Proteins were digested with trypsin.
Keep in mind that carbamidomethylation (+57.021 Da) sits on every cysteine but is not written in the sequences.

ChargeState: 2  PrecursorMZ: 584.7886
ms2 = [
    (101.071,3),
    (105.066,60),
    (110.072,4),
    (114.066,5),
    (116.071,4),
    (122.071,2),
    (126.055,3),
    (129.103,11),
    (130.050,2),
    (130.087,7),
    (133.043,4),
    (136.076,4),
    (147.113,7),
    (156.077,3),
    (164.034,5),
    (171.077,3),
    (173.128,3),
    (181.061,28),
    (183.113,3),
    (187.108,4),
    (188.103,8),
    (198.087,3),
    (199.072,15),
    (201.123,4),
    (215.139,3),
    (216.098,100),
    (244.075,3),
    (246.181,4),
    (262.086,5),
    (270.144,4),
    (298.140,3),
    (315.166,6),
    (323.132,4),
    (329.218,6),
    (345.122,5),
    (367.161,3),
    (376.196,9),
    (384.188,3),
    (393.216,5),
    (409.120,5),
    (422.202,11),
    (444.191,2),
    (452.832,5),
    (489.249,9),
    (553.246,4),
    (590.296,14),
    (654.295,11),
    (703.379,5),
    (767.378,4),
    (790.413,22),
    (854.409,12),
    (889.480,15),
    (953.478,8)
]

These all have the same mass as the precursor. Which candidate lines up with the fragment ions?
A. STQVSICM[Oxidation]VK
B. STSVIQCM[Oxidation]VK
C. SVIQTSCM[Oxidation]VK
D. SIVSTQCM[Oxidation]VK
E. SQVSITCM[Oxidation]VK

Candidate E: SQVSITCM[Oxidation]VK.

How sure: 99%
Annotation:
| m/z | ion |
|---|---|
| 147.113 | y1 |
| 246.181 | y2 |
| 393.216 | y3 |
| 553.246 | y4 |
| 654.295 | y5 |
| 767.378 | y6 |
| 854.409 | y7 |
| 953.478 | y8 |
| 216.098 | b2 |
| 315.166 | b3 |
| 129.103 | y1-H2O |
| 130.087 | y1-NH3 |
| 329.218 | y3-CH4SO |
| 489.249 | y4-CH4SO |
| 590.296 | y5-CH4SO |
| 703.379 | y6-CH4SO |
| 790.413 | y7-CH4SO |
| 889.480 | y8-CH4SO |
| 198.087 | b2-H2O |
| 199.072 | b2-NH3 |
| 298.140 | b3-NH3 |
| 188.103 | a2 |
| 173.128 | internal-SI-CO |
| 183.113 | internal-SI-H2O |
| 187.108 | internal-VS |
| 201.123 | internal-SI |
| 215.139 | internal-IT |
| 244.075 | internal-TC-H2O |
| 262.086 | internal-TC |
| 409.120 | internal-TCM[Oxidation] |
| 101.071 | immonium Q |
| 133.043 | immonium C(cam) |